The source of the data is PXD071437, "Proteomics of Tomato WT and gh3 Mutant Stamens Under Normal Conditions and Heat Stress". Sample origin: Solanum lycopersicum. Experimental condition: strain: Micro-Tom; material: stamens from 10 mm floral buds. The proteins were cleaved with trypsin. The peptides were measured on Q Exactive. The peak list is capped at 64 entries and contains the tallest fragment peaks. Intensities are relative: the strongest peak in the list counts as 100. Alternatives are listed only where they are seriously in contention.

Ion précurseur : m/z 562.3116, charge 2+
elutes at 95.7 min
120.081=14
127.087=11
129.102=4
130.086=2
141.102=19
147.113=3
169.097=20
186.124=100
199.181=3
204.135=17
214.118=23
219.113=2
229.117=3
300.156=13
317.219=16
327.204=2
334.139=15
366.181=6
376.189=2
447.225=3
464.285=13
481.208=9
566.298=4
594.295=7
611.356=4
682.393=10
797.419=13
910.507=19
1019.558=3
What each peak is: 147.113 = y1; 204.135 = y2; 317.219 = y3; 464.285 = y4; 611.356 = y5; 682.393 = y6; 797.419 = y7; 910.507 = y8; 214.118 = b2; 327.204 = b3; 129.102 = y1-H2O; 130.086 = y1-NH3; 186.124 = a2; 219.113 = AF internal; 229.117 = LD internal; 300.156 = LDA internal; 334.139 = DAF internal; 366.181 = AFF internal; 447.225 = LDAF internal; 481.208 = DAFF internal; 120.081 = F immonium
Potential peptides:
1. NVLDAFFLGK, probability 99%
Elemental formula: C54H82N12O14
Theoretical neutral mass: 1122.6073 Da
Mass error: +1.2 ppm
Bond coverage: 8 of 9
Protein: Uncharacterized protein (A0A3Q7I4X2)
Residues: 93-102
Organism: Solanum lycopersicum